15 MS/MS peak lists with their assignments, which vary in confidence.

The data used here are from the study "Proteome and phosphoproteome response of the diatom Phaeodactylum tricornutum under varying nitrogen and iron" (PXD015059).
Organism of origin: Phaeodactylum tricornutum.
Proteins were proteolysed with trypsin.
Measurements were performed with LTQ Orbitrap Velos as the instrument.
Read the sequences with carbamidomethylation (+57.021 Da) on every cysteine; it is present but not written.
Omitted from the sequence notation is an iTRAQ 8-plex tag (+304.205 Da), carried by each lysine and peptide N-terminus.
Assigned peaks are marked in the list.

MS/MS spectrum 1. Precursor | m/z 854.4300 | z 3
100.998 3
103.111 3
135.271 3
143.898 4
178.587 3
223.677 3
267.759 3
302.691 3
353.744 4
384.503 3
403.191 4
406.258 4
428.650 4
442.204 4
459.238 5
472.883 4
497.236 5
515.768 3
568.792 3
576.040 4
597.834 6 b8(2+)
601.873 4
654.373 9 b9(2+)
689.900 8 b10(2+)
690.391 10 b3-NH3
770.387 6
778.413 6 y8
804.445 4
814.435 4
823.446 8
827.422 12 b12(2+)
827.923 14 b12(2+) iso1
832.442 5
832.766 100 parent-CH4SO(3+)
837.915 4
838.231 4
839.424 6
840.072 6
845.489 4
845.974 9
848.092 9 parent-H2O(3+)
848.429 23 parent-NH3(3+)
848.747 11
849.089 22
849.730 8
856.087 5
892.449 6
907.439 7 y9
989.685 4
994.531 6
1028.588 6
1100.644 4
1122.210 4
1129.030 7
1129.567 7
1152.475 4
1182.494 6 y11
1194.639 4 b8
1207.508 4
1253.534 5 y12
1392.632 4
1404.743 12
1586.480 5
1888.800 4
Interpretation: M[+15.9949]VRPGYGLLACDESTGTVGTR isolated at M+1
How sure: 70%
Next best: anything else (30%)
Measured neutral mass: 2560.268 Da (M+1 peak)

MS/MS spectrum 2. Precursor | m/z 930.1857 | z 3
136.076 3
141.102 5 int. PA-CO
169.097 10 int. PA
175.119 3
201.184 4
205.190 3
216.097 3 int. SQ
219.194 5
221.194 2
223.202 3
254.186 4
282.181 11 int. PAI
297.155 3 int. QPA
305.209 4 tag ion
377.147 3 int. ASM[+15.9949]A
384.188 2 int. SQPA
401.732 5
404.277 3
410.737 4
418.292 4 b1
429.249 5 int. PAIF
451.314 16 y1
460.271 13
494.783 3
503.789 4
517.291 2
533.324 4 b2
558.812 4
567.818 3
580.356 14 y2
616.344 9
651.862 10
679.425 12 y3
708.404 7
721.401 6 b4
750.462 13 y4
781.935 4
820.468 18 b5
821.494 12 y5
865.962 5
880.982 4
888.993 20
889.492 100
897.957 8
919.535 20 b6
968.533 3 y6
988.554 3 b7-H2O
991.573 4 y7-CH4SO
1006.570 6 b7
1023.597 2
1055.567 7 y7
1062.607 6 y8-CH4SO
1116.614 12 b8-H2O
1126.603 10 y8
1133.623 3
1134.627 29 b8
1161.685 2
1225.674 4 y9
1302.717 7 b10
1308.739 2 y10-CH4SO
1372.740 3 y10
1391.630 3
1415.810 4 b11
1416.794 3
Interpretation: LDSTVVSQPAIFVASM[+15.9949]AAVEK isolated at M+1
How sure: 99%
Modifications: oxidation on M16 | Molecular formula: C110[13C]14H207N29[15N]2O38S | Measured neutral mass: 2787.535 Da (M+1 peak)

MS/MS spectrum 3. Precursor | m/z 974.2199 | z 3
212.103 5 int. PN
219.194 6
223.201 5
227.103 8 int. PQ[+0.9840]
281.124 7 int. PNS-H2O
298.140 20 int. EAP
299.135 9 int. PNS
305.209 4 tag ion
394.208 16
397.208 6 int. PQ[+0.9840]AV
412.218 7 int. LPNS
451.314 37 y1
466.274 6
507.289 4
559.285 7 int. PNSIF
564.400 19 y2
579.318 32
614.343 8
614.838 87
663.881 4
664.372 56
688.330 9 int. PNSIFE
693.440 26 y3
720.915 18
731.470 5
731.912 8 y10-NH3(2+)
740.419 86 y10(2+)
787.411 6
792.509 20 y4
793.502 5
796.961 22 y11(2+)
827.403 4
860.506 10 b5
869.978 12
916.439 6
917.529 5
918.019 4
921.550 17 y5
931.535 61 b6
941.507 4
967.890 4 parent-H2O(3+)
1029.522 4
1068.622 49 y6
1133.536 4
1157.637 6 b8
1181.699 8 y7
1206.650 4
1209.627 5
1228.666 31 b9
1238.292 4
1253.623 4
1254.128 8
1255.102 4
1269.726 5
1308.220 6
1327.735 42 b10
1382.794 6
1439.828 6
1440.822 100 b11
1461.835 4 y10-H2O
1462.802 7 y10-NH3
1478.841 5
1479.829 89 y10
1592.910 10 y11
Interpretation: AIEIEAPQ[+0.9840]AVLPNSIFEVEIK isolated at M+1
How sure: 90%
Modifications: deamidation on Q8 | Molecular formula: C120[13C]14H219N29[15N]2O40 | Protein's organism: Phaeodactylum tricornutum | Measured neutral mass: 2919.638 Da (M+1 peak)

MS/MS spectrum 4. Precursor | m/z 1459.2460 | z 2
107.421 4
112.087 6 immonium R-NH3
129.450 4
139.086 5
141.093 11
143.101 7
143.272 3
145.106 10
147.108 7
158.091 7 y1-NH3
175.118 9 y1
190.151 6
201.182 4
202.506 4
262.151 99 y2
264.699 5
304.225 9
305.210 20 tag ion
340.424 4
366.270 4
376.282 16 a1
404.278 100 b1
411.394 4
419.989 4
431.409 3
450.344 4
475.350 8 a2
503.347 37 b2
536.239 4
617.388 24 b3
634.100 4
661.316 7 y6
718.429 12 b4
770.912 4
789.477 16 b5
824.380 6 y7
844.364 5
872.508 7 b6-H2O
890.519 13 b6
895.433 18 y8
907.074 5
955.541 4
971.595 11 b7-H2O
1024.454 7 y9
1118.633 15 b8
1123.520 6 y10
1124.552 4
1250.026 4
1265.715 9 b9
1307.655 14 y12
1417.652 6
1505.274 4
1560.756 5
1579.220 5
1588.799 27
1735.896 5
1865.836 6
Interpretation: VVNTATVEFPM[+15.9949]TALVEAYQVGN[+0.9840]SR
How sure: 95%
Modifications: oxidation on M11 and deamidation on N22 | Molecular formula: C121[13C]7H205N32[15N]O42S | Protein's organism: Phaeodactylum tricornutum | Measured neutral mass: 2916.477 Da

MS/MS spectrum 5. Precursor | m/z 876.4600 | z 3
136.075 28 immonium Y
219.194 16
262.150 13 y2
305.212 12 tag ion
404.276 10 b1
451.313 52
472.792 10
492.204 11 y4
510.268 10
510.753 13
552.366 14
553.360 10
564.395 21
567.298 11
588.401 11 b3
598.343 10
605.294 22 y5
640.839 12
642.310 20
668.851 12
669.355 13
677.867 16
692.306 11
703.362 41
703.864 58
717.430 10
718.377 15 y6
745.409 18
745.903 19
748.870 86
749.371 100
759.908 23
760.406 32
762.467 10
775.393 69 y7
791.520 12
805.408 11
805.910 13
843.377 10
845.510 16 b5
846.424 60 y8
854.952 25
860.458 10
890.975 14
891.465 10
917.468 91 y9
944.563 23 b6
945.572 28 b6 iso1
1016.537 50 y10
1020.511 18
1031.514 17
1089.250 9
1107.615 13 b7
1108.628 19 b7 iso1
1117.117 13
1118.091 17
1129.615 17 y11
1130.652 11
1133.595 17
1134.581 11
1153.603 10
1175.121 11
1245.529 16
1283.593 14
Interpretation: VLAEQVYDNCLVAAGLLDDSR isolated at M+2
How sure: 99%
Modifications: only the fixed ones | Molecular formula: C106[13C]7H185N30[15N]O38S | Protein's organism: Phaeodactylum tricornutum | Measured neutral mass: 2626.358 Da (M+2 peak)

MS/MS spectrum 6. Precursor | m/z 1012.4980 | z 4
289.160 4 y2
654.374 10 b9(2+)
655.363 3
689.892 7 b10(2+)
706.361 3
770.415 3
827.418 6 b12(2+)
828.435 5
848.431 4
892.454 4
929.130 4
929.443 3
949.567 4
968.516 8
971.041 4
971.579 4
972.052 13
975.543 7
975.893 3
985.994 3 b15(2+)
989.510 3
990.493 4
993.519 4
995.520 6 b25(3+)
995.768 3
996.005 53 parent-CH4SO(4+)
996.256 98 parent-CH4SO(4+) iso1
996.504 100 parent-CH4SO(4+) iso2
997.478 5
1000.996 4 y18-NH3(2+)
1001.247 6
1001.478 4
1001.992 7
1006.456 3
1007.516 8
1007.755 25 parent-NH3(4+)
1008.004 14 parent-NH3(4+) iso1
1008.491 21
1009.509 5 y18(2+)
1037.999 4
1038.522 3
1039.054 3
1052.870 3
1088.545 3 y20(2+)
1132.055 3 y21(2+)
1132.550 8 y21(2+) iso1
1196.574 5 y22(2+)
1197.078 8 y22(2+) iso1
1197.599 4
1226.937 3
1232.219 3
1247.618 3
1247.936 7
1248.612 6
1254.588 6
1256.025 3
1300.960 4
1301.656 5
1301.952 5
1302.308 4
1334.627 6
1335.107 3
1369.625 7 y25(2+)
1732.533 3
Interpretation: M[+15.9949]VRPGYGLLACDESTGTVGTRLESIGLENTEENR isolated at M+2
How sure: 60%
Next best: MVRP[+15.9949]GYGLLACDESTGTVGTRLESIGLENTEENR isolated at M+2 (25%); anything else (15%)
Protein's organism: Phaeodactylum tricornutum | Measured neutral mass: 4045.963 Da (M+2 peak)

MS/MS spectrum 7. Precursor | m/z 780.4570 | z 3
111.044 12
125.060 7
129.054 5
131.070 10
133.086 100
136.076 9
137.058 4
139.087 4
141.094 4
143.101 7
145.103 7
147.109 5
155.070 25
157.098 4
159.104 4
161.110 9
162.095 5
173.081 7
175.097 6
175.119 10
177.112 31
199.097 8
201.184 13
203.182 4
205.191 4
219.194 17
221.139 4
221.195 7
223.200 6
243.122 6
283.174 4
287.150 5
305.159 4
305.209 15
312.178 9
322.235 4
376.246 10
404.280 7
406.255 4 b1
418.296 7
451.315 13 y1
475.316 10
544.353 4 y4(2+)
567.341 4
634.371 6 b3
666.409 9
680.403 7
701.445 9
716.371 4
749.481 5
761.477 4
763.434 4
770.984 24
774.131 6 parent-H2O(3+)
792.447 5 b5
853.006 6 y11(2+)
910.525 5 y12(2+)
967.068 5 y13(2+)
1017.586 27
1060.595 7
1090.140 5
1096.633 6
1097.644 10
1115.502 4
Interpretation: TLDSATSTGIFGKK isolated at M+1
How sure: 65%
Next best: anything else (35%)
Measured neutral mass: 2338.349 Da (M+1 peak)

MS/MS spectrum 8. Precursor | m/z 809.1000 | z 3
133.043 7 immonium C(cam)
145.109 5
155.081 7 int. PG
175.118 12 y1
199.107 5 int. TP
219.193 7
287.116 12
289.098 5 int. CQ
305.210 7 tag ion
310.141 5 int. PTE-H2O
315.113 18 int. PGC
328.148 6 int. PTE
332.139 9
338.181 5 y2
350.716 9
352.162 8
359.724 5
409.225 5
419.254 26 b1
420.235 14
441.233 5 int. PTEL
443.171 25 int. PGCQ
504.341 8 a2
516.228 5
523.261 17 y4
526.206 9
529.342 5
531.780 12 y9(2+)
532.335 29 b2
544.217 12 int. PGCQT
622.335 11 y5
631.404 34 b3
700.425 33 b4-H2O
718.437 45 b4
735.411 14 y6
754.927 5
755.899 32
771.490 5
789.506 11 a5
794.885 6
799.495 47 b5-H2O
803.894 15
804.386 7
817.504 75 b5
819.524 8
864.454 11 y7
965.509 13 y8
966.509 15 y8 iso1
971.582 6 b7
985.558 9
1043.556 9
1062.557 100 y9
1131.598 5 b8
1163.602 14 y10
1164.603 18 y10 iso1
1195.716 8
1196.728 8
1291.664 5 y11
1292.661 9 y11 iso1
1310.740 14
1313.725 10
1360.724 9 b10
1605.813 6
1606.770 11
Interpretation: NIVSVPGCQTPTELVNAYR isolated at M+3
How sure: 99%
Modifications: only the fixed ones | Molecular formula: C98[13C]7H172N29[15N]O33S | Protein's organism: Phaeodactylum tricornutum | Measured neutral mass: 2424.278 Da (M+3 peak)

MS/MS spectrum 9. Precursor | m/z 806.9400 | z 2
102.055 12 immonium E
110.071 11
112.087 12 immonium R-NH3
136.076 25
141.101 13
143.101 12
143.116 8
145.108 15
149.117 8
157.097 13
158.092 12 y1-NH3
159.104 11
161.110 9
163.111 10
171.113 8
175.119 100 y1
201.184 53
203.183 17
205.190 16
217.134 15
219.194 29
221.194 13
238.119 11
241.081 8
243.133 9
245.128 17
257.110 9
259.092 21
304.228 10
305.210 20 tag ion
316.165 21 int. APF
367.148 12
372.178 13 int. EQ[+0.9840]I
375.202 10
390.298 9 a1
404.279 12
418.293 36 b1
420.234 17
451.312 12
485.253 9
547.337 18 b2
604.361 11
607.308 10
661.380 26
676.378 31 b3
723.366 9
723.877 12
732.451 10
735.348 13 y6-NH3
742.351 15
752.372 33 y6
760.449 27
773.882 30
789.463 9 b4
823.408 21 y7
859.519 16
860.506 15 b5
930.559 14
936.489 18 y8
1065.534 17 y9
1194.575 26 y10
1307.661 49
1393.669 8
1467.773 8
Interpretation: LEQ[+0.9840]IAPFAFDR isolated at M+1
How sure: 90%
Modifications: deamidation on Q3 | Molecular formula: C68[13C]7H114N17[15N]O21 | Protein's organism: Phaeodactylum tricornutum | Measured neutral mass: 1611.865 Da (M+1 peak)

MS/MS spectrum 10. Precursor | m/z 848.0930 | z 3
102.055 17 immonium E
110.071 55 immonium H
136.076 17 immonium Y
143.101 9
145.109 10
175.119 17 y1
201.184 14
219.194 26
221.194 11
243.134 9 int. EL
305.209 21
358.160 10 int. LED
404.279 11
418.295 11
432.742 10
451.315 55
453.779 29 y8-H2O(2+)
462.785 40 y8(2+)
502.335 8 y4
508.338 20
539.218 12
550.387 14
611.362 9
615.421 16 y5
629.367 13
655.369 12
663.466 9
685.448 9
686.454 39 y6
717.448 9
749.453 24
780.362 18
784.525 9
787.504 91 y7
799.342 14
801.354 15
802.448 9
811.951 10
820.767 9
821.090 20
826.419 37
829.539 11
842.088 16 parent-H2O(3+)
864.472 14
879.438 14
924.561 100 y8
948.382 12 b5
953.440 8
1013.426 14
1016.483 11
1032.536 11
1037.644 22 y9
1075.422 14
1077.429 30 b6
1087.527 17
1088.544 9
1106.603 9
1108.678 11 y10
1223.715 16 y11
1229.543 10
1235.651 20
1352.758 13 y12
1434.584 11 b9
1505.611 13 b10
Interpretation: YSDDM[+31.9898]ELEDAIHTALLTLR
How sure: 85%
Next best: anything else (15%)
Modifications: dioxidation on M5 | Molecular formula: C102[13C]7H176N27[15N]O39S | Protein's organism: Phaeodactylum tricornutum | Measured neutral mass: 2541.257 Da

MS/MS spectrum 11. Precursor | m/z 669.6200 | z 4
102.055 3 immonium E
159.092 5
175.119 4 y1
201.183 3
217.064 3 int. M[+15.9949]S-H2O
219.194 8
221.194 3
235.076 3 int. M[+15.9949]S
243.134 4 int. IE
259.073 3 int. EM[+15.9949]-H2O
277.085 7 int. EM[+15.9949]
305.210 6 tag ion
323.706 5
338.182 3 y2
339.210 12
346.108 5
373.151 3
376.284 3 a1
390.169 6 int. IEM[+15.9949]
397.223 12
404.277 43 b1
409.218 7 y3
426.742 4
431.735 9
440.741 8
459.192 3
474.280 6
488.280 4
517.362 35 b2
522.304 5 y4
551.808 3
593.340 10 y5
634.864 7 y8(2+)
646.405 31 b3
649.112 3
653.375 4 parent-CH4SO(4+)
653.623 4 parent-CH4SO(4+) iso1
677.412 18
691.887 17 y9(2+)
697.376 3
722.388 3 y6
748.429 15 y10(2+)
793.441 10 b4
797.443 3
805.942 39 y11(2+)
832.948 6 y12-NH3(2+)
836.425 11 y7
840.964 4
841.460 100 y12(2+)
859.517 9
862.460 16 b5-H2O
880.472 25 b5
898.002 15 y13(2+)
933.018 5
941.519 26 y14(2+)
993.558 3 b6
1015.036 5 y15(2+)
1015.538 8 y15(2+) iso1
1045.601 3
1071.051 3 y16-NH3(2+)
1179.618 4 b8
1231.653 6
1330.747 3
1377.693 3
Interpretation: VIEM[+15.9949]SLADLNKNEALAYR isolated at M+1
How sure: 99%
Modifications: oxidation on M4 | Molecular formula: C103[13C]14H196N30[15N]2O36S | Protein's organism: Phaeodactylum tricornutum | Measured neutral mass: 2674.451 Da (M+1 peak)

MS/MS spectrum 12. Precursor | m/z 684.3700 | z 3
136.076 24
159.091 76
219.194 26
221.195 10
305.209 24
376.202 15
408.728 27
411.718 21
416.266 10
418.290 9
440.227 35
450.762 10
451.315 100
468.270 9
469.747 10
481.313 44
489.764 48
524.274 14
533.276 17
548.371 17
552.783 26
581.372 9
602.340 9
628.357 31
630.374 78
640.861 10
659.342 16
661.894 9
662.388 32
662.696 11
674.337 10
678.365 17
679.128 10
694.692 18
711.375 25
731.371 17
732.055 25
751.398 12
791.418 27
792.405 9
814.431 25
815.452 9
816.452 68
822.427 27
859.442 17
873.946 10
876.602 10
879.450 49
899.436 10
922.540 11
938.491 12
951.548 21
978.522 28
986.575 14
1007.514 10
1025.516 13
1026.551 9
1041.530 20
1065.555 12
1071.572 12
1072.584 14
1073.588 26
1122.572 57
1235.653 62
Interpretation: not identified
Measured neutral mass: 2050.088 Da

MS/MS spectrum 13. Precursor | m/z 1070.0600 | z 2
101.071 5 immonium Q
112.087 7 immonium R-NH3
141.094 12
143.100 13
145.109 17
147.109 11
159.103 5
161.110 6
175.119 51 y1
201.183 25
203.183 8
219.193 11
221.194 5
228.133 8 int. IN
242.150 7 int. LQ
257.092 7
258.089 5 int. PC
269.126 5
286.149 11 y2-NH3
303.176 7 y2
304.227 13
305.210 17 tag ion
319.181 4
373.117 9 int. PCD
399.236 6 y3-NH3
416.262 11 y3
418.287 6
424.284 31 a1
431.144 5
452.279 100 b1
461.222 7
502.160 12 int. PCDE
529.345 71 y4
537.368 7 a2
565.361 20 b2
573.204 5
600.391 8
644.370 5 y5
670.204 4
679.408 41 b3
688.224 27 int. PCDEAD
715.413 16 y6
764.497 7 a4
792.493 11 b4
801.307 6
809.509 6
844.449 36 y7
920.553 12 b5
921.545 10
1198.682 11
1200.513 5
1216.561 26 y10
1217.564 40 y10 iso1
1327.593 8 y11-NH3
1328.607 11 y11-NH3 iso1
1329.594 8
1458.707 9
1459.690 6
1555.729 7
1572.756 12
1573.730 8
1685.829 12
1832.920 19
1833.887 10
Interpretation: FINLQPCDEADILQR isolated at M+3
How sure: 90%
Next best: FINLQ[+0.9840]PCDEADILQR isolated at M+2 (10%)
Modifications: only the fixed ones | Molecular formula: C86[13C]7H150N25[15N]O29S | Measured neutral mass: 2138.105 Da (M+3 peak)

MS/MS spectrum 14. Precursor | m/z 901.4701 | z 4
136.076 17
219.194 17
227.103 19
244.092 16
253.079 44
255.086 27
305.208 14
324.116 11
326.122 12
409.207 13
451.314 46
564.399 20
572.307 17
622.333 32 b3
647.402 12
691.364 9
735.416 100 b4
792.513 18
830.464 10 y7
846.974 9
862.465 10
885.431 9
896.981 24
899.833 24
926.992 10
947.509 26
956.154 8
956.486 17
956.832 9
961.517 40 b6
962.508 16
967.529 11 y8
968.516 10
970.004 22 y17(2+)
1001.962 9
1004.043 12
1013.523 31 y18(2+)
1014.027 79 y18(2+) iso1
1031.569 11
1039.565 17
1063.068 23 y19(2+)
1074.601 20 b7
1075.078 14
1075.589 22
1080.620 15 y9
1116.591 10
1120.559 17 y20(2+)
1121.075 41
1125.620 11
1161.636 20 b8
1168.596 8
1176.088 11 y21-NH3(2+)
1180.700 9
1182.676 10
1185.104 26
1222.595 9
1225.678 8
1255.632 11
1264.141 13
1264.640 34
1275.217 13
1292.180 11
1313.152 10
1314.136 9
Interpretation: TTDIPELSAQDVSSEEATELVIHSLLENVR isolated at M+3
How sure: 75%
Next best: TTDIPELSAQ[+0.9840]DVSSEEATELVIHSLLENVR isolated at M+2 (10%)
Protein's organism: Phaeodactylum tricornutum | Measured neutral mass: 3601.851 Da (M+3 peak)

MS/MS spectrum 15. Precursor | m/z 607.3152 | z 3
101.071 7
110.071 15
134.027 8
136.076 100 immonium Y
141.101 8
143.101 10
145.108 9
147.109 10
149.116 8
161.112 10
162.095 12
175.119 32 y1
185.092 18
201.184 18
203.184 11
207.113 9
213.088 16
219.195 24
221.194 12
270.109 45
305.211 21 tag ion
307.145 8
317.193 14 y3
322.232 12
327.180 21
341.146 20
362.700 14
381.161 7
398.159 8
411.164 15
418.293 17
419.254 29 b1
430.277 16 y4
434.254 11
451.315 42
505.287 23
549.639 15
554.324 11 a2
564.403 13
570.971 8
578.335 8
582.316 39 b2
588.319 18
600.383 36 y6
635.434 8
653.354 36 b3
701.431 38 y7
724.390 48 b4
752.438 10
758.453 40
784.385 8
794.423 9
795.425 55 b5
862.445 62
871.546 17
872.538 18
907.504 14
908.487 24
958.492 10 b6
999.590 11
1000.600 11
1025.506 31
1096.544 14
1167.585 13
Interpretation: NYAAAYCTGLLAAR isolated at M+1
How sure: 99%
Modifications: only the fixed ones | Molecular formula: C73[13C]7H127N22[15N]O23S | Protein's organism: Phaeodactylum tricornutum | Measured neutral mass: 1818.924 Da (M+1 peak)